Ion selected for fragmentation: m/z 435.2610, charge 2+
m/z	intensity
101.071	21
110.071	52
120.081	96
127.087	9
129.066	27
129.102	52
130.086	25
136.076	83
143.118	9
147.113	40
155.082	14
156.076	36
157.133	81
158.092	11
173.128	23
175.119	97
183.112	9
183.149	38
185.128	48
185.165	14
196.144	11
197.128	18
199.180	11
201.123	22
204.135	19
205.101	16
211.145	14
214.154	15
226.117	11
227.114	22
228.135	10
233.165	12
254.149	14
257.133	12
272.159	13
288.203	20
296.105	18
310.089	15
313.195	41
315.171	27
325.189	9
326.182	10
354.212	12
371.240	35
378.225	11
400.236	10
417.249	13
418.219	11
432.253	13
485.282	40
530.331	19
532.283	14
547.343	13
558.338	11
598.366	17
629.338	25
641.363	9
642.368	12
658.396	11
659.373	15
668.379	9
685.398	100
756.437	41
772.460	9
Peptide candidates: {"LASLNPVR": "very likely, 90%"}
Modifications: none
Error: -6.4 ppm
Bonds covered: 6 of 7
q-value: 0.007
Measured neutral mass: 868.507 Da
Assigned peaks:
ion	m/z
y6	685.398
y1	175.119
a2	157.133
b2	185.128
y7	756.437
y4	485.282
y3	371.240
y5	598.366
b3-H2O	254.149
b3	272.159
y3-NH3	354.212
y1-NH3	158.092
internal-LNP	325.189

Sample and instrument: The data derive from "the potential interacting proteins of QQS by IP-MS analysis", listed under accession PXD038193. In terms of species, the sample is from Arabidopsis thaliana. The study looks for proteins that interact with QQS in Arabidopsis anthers at flower stages 12-15. Anthers from plants overexpressing tagged QQS (35S:QQS-Flag or 35S:QQS-GFP) and from wild type were immunoprecipitated with anti-FLAG or anti-GFP and analysed by MS. Wild type serves as the background control for each tag. The sample: material: anthers; time: flower stage 12-15; genotype: wild type; extract: anti-FLAG immunoprecipitation. Digestion was done with trypsin. Fragmentation: HCD; instrument: LTQ.